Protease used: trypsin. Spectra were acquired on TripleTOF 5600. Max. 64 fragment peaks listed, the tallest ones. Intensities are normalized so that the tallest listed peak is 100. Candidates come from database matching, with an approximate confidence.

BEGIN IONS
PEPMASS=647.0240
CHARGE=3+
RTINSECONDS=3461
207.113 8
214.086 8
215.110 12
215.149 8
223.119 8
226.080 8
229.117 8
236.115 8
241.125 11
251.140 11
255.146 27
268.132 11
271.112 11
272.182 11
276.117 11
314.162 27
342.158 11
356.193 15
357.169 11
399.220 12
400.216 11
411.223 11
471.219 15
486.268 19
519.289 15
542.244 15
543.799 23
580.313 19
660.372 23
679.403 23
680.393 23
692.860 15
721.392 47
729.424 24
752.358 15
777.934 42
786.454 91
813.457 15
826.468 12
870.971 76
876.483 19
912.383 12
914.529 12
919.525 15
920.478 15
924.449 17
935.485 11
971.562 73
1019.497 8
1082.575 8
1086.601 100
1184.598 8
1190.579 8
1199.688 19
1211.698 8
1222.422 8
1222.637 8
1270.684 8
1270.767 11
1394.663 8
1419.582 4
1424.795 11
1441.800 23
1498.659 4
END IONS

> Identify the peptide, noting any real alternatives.
VVDALGNAIDGKGPLGSSIR
Reliability: 99%
Lower-ranked matches: none close

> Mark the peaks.
229.12 → internal ID
251.14 → y5-H2O²⁺
356.19 → internal ALGN
519.29 → y5
543.80 → y11²⁺
721.39 → y15²⁺
729.42 → y7
777.93 → y16²⁺
786.45 → y8
813.46 → y17²⁺
870.97 → y18²⁺
914.53 → y9
971.56 → y10
1086.60 → y11
1199.69 → y12
1441.80 → y15